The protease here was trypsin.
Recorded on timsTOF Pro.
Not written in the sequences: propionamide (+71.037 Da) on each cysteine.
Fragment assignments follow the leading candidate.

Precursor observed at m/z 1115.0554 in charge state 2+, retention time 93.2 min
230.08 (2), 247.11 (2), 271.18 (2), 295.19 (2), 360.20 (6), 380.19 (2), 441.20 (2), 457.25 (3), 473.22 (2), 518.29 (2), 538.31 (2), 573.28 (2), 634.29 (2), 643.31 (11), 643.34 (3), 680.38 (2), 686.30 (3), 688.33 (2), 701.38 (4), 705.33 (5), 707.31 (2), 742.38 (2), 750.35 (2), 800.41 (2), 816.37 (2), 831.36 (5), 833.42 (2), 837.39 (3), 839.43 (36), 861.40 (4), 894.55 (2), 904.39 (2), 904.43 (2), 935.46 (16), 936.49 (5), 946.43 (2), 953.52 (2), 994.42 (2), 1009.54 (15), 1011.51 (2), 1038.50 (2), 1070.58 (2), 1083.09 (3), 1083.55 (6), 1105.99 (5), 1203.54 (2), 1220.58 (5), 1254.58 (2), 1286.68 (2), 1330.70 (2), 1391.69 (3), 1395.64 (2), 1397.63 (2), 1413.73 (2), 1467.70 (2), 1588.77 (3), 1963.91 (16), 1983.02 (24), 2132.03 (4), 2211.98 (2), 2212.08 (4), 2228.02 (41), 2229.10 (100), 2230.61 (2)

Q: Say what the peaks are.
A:
m/z 643.31: y5
m/z 742.38: y6 +V
m/z 839.43: y7 +P
m/z 1009.54: y9 +GL
m/z 643.34: y11++ +YL
m/z 1413.73: y12 +Q
m/z 935.46: y16++
m/z 1983.02: y17 +L
m/z 247.11: b2 +VM[Oxidation]
m/z 360.20: b3 +L
m/z 457.25: b4 +P
m/z 816.37: b7 +GQC
m/z 1220.58: b10 +QYL
m/z 1203.54: b10-NH3
m/z 2229.10: precursor

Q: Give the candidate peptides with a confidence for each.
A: VM[Oxidation]LPGQCQYLGLPVADYFK
Est. probability: 99%

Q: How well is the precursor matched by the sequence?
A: By calculation the m/z is 1115.0578, which means an error of -2.1 ppm.

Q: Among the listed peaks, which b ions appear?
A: b2, b3, b4, b7 and b10.

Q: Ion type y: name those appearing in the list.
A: y5, y6, y7, y9, y11, y12, y16 and y17.